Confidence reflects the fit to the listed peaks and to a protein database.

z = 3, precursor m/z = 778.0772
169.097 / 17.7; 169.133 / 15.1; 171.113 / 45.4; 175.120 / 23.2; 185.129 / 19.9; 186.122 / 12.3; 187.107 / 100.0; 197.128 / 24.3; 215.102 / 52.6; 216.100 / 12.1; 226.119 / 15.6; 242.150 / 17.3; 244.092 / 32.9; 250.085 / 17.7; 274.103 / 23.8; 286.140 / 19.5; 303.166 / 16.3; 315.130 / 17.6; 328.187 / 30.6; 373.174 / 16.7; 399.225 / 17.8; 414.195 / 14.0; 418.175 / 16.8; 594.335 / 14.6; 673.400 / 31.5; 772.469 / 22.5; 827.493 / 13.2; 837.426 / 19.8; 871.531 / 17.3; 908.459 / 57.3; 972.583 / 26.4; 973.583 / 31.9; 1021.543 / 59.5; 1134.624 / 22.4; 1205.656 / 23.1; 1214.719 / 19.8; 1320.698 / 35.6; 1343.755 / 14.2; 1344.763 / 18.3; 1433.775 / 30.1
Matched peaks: {"171.113": "b2", "175.120": "y1", "274.103": "internal SDA", "286.140": "b3", "315.130": "internal ADQ", "328.187": "internal VLD", "373.174": "internal SDAV", "399.225": "internal DAVL", "414.195": "b4", "594.335": "y4", "837.426": "y6", "908.459": "y7", "1021.543": "y8", "1134.624": "y9", "1205.656": "y10", "1320.698": "y11", "1433.775": "y12"}
Peptide call: VADQISDAVLDAILAQDK(+57.02)YAR [0.70]

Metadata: This sample is of Cupriavidus metallidurans CH34 origin. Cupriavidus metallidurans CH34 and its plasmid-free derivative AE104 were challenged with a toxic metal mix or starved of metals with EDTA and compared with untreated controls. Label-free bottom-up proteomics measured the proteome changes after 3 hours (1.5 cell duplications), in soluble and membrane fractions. Conditions of this sample: medium: Tris-buffered mineral salt medium with sodium gluconate. enzyme=trypsin. Acquired on Orbitrap Exploris 480 with HCD.